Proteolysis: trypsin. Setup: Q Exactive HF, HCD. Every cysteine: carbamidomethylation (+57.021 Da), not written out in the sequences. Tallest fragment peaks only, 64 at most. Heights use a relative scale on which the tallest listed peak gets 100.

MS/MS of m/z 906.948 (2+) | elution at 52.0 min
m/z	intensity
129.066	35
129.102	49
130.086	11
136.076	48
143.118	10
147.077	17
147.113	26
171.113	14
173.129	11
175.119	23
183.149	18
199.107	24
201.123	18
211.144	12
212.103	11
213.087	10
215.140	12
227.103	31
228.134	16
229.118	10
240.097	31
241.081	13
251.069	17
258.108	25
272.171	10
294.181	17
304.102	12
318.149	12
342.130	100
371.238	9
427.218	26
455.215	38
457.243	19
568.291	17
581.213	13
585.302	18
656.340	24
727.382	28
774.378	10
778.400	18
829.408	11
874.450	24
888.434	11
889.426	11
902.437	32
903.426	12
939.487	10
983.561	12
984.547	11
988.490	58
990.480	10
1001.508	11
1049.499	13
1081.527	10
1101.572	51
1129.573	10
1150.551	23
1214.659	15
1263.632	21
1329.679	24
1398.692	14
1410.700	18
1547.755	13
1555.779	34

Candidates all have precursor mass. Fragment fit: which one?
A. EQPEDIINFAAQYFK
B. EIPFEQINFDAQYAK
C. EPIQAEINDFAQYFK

The answer is A. Tally of matched b and y ions: 14 for A, 1 for B and 6 for C.

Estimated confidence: 99%
Labelled peaks: 129.102 (y1-H2O) | 130.086 (y1-NH3) | 136.076 (immonium Y) | 147.113 (y1) | 240.097 (b2-H2O) | 241.081 (b2-NH3) | 258.108 (b2) | 294.181 (y2) | 342.130 (internal PED) | 455.215 (internal PEDI) | 457.243 (y3) | 581.213 (b5-H2O) | 585.302 (y4) | 656.340 (y5) | 727.382 (y6) | 778.400 (y13++) | 874.450 (y7) | 988.490 (y8) | 1101.572 (y9) | 1214.659 (y10) | 1329.679 (y11) | 1555.779 (y13)